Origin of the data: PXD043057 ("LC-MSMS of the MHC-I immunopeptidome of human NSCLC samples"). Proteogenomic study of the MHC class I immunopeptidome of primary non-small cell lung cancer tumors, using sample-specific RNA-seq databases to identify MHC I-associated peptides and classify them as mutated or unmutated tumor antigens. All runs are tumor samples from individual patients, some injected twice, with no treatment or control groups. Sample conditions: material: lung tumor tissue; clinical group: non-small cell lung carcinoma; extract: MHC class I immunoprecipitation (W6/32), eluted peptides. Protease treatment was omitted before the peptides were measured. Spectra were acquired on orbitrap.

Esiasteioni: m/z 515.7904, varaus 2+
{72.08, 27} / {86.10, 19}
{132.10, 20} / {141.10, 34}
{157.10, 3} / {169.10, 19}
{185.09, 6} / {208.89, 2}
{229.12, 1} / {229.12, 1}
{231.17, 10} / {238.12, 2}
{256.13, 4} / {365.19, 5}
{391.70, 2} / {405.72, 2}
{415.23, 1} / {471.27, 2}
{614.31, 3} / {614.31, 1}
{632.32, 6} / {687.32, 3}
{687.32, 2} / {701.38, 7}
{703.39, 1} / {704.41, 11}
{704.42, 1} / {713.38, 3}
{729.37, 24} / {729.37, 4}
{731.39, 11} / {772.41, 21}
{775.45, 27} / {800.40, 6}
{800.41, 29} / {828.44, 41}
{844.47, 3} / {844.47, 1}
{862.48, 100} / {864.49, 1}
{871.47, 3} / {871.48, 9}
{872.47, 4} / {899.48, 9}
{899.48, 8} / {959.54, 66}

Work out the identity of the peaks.
y8 at 862.48; y9 at 959.54; a2 at 141.10; b8 at 800.41; y7 at 775.45; imm(V) at 72.08; a8 at 772.41; y1 at 132.10; b2 at 169.10; imm(L/I) at 86.10; y6 at 704.41; y2 at 231.17; a9 at 871.48; b9 at 899.48; internal PS at 185.09; b3 at 256.13; internal PS-CO at 157.10; y8-H2O at 844.47; y9-H2O++ at 471.27; b7 at 687.32; b8-H2O++ at 391.70; b3-H2O at 238.12

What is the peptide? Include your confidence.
{"APSACRTLVL": "99%"}

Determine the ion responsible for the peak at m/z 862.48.
That's y8 at m/z 862.48, in other words the last 8 residues (SACRTLVL), charge 1+.

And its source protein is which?
Mucin-5B (MUC5B, Q9HC84), residues 3 to 12.

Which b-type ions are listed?
b2, b3, b7, b8 and b9.